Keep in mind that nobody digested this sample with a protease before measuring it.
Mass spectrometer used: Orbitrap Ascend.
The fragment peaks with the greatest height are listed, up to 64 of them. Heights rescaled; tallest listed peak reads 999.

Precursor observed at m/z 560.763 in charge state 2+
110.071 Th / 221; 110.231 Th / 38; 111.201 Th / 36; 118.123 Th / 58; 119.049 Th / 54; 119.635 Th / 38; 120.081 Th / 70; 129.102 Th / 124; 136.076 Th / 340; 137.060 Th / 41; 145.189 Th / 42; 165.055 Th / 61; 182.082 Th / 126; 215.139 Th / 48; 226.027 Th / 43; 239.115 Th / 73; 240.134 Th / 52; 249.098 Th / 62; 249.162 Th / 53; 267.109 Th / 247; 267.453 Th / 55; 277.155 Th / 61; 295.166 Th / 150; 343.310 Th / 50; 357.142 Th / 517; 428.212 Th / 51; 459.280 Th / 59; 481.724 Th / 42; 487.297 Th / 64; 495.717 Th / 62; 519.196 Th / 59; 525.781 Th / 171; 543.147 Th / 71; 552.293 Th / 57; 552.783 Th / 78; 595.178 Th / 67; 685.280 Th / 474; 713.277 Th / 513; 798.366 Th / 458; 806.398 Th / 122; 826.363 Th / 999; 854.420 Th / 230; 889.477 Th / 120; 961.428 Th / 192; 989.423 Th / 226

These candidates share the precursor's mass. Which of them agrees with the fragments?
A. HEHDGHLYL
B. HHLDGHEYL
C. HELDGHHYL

A fits best. b and y ion matches: 8 for A, 3 for B and 5 for C.

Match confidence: 99%
Peak identities: 826.36 (b_7); 357.14 (b_6++); 713.28 (b_6); 685.28 (a_6); 798.37 (a_7); 136.08 (imm Y); 267.11 (b_2); 854.42 (y_7); 989.42 (b_8); 110.07 (imm H); 961.43 (a_8); 295.17 (y_2); 239.12 (a_2); 249.10 (b_2-H2O); 277.16 (y_2-H2O); 519.20 (b_4)